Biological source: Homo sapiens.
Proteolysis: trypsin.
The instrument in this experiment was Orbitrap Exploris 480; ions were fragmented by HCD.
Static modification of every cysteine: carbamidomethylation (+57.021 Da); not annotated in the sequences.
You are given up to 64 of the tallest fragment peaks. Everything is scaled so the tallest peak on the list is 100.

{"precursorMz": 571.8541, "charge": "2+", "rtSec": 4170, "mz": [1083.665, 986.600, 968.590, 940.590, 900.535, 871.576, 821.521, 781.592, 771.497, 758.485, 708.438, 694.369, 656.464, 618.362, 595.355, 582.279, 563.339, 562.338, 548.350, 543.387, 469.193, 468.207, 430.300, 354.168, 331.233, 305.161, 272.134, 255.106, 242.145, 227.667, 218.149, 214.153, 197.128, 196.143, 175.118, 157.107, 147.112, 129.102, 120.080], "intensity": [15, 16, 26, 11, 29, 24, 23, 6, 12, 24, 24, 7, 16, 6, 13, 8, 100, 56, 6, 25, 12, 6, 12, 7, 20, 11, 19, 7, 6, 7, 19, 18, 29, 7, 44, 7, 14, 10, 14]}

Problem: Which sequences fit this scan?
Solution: RDLPLLLFR (confidence 0.99)

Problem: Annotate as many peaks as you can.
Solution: immonium F = 120.080, y1-H2O = 157.107, y1 = 175.118, b2-NH3 = 255.106, b2 = 272.134, y2-NH3 = 305.161, y4 = 548.350, prec-NH3^2+ = 563.339, b5 = 595.355, b6 = 708.438, y6 = 758.485, b7 = 821.521, y7 = 871.576, a8 = 940.590, b8 = 968.590, y8 = 986.600

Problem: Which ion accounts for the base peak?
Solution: The peak at m/z 563.339 is the ion prec-NH3^2+, which here means the whole peptide after loss of ammonia.

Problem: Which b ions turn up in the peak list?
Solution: b2, b5, b6, b7 and b8.

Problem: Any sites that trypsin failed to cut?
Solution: Missed after R1; count 1.

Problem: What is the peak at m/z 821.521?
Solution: The annotation at m/z 821.521 is b7, which stands for the first 7 residues (RDLPLLL), charge 1+.